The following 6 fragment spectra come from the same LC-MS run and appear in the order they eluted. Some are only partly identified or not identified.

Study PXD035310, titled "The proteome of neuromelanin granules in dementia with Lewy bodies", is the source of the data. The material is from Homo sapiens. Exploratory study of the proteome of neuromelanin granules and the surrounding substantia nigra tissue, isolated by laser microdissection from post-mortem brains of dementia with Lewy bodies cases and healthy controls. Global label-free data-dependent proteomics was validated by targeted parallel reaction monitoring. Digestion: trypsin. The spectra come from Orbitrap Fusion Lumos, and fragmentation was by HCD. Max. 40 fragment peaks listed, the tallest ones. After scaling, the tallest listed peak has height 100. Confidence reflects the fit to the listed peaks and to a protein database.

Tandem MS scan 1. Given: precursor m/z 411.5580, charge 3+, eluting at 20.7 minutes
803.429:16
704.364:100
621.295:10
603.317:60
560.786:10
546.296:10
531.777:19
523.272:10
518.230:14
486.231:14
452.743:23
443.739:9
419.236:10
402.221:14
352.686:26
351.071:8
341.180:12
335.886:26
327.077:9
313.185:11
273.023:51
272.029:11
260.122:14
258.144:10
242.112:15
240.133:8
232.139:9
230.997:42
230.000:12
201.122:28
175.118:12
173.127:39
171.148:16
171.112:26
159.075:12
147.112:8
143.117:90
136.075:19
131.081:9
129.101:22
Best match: GLSATVTGGQ(deam)KGR, high
Assignments:
y7 704.364
a2 143.117
y6 603.317
internal LS-CO 173.127
internal LS 201.122
y7 2+ 352.686
b2 171.112
y9 2+ 452.743
y11 2+ 531.777
y8 803.429
internal SAT-H2O 242.112
internal SAT 260.122
y8 2+ 402.221
y1 175.118
internal SA 159.075
y5 546.296
b3 258.144
internal SA-CO 131.081
y9-H2O 2+ 443.739
y2 232.139
b3-H2O 240.133

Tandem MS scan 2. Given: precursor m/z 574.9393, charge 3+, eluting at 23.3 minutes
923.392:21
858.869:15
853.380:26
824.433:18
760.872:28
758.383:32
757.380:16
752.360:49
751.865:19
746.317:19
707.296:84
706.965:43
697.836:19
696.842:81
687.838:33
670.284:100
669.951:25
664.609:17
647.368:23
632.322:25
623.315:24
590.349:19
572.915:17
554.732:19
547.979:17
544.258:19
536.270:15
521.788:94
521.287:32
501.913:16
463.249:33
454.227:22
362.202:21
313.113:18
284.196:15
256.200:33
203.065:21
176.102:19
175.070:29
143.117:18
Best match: no confident match

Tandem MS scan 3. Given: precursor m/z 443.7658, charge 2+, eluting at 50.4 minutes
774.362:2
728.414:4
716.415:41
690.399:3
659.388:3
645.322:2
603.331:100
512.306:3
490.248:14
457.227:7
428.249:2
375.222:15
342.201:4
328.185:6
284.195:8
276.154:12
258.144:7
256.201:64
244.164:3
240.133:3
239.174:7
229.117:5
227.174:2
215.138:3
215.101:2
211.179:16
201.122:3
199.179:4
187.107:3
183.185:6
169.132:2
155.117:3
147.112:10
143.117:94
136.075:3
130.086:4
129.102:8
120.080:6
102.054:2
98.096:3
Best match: (cam)-LILDVEK, high
Assignments:
y5 603.331
a1 143.117
a2 256.201
y6 716.415
y3 375.222
y4 490.248
y2 276.154
y1 147.112
y1-H2O 129.102
b2 284.195
y2-H2O 258.144
internal LDVE 457.227
internal LDV 328.185
internal LD 229.117
internal IL-CO 199.179
internal ILD 342.201
y1-NH3 130.086
internal DV-CO 187.107
b4 512.306
internal LD-CO 201.122
internal IL 227.174
immonium E 102.054
internal DV 215.101

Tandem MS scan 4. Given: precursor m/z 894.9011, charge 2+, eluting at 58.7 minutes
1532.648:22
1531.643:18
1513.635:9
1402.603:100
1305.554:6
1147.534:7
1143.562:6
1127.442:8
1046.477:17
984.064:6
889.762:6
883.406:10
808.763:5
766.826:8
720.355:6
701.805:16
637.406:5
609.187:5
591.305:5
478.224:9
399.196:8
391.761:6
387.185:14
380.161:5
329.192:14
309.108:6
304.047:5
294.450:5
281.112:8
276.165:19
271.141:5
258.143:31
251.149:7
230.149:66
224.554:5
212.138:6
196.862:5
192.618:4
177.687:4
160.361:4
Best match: (cam)-SIEPGSDYYELSDTR, moderate
Assignments:
y12 1402.603
a2 230.149
b2 258.143
y13 isotope 1532.648
y2 276.165
y13 1531.643
y8 1046.477
y12 2+ 701.805
b3 387.185
y7 883.406
y4 478.224
b13 1513.635
y6 720.355
y11 1305.554
y5 591.305

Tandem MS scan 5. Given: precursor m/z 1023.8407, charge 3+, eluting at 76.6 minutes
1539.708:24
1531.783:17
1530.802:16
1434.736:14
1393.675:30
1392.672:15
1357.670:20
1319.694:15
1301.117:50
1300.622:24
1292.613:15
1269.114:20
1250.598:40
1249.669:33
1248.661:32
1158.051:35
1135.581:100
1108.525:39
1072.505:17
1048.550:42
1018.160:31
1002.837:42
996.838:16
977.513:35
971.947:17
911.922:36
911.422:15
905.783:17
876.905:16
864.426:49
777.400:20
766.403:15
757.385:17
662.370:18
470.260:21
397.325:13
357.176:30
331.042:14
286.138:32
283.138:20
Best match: VADALTNAVAHVDDM(ox)PNALSALSDLH(cam)AHK, low; else VADALTNAVAHVDDM(ox)PNALSALSDLHAH(cam)K, very low
These differ only in where the modification sits.
Assignments (first sequence):
y10 1135.581
y24 2+ isotope 1301.117
y7 864.426
y9 1048.550
y8 977.513
y11 isotope 1249.669
y11 1248.661
b3 286.138
p-NH3 3+ 1018.160
b27 2+ 1393.675
b4 357.176
y24 2+ 1300.622
b15 1539.708
b5 470.260
y6 777.400
internal PNA 283.138
y5 662.370
y14-NH3 2+ 757.385
y19 2+ 1072.505
y14 1530.802
y12 1319.694
b14 1392.672
b18 2+ 911.422

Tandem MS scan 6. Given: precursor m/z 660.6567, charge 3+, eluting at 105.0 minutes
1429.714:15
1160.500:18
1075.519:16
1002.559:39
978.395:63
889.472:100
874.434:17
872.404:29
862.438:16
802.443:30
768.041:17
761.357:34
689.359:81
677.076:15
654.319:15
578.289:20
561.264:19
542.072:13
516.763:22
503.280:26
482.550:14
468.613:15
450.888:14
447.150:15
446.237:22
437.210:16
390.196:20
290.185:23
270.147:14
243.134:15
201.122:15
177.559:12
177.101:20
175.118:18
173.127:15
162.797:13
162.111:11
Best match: (cam)-FLQDC(cam)QELSLWINEK, moderate
Assignments:
y7 889.472
y5 689.359
b7 978.395
y8 1002.559
y6 802.443
y4 503.280
a2 290.185
b3 446.237
y3 390.196
a1 177.101
b4 561.264
b9-H2O 1160.500
internal EL 243.134
internal LS-CO 173.127
internal LS 201.122